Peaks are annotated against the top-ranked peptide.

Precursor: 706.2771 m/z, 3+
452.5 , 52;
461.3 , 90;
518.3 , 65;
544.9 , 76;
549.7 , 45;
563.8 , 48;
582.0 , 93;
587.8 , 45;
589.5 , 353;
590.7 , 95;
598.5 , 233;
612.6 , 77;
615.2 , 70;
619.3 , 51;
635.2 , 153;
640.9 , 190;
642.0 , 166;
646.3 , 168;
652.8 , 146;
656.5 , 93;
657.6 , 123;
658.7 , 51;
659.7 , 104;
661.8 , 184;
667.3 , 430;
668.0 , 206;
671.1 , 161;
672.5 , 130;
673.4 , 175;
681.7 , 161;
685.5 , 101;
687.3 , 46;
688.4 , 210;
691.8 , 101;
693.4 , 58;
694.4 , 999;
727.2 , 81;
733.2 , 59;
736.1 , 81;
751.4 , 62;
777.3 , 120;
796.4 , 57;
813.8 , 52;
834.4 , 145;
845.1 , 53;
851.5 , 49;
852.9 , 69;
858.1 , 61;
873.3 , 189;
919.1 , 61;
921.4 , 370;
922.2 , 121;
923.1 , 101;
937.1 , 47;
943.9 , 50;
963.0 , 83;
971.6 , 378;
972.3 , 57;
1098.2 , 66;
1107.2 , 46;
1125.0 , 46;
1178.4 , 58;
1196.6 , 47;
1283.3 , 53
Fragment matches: y(8)^2 at 461.3, y(4) at 518.3, b(11)-H3PO4^2 at 549.7, y(11)-H2O^2 at 582.0, b(11)-H2O^2 at 589.5, b(11)^2 at 598.5, y(5) at 646.3, b(13)-H2O^2 at 661.8, b(13)^2 at 671.1, b(14)-H3PO4^2 at 687.3, b(14)-H2O^2 at 727.2, b(14)^2 at 736.1, b(15)-H3PO4^2 at 751.4, y(6) at 777.3, y(7) at 834.4, b(16)^2 at 858.1, b(17)-H3PO4^2 at 873.3, y(8) at 921.4, b(18)-H2O^2 at 963.0, b(18)^2 at 971.6, b(11)-H2O at 1178.4, b(11) at 1196.6, b(12) at 1283.3
Top candidate: S(ph)ATLS(ph)STESTASGMQDEVR
P(correct): 0.20
Other possibilities: S(ph)ATLSS(ph)TESTASGMQDEVR - 0.15; SAT(ph)LS(ph)STESTASGMQDEVR - 0.10; SATLS(ph)S(ph)TESTASGMQDEVR - 0.10

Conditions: organism=Mus musculus. Sample details: run type: fraction series; material: testis; extract: phosphopeptides, SCX-IMAC enrichment; fraction: 2. The peptides come from proteins digested with trypsin. For these measurements the instrument was LTQ Orbitrap and fragmentation was done by CID. Fragment m/z values are accurate only to about 0.5.